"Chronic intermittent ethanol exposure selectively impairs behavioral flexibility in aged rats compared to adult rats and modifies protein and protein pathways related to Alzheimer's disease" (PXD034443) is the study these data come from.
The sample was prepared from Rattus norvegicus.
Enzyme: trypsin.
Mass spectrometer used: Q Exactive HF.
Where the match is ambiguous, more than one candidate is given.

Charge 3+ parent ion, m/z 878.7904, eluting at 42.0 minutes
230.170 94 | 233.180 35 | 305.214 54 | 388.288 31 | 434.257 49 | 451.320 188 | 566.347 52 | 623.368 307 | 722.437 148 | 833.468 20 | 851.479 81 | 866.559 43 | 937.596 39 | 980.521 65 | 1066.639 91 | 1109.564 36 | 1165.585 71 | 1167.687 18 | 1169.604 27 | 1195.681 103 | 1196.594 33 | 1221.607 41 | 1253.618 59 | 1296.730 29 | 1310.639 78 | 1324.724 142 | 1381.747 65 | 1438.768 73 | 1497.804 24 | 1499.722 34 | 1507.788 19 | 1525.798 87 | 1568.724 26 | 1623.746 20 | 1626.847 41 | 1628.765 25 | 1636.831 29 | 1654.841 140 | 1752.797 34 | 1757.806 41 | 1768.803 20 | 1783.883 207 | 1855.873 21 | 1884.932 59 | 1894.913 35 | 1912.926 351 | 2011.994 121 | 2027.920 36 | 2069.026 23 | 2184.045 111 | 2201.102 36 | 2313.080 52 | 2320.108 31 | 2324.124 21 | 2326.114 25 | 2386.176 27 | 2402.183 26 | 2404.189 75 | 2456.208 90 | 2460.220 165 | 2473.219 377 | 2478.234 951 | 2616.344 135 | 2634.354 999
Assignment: (tmtpro)-EK(tmtpro)AEEEGGSEEEVGDK(tmtpro) [very high, 99%]
Elemental formula: C92[13C]21H183N21[15N]6O43
Theoretical neutral mass: 2633.3490 Da
Bonds covered: 15 of 15
From protein: Neurofilament medium polypeptide (Nefm, P12839)
Species: Rattus norvegicus
Order taken from the database: none
Labelled peaks:
  451.320 y1
  566.347 y2
  623.368 y3
  722.437 y4
  851.479 y5
  980.521 y6
  1109.564 y7
  1196.594 y8
  1253.618 y9
  1310.639 y10
  1568.724 y12
  1768.803 y14
  2201.102 y15
  434.257 b1
  866.559 b2
  937.596 b3
  1066.639 b4
  1195.681 b5
  1324.724 b6
  1381.747 b7
  1438.768 b8
  1525.798 b9
  1654.841 b10
  1783.883 b11
  1912.926 b12
  2011.994 b13
  2069.026 b14
  2184.045 b15
  833.468 y5-18
  1507.788 b9-18
  1636.831 b10-18
  1894.913 b12-18
  1167.687 a5
  1296.730 a6
  1497.804 a9
  1626.847 a10
  1884.932 a12
  2634.354 precursor
  305.214 whole tag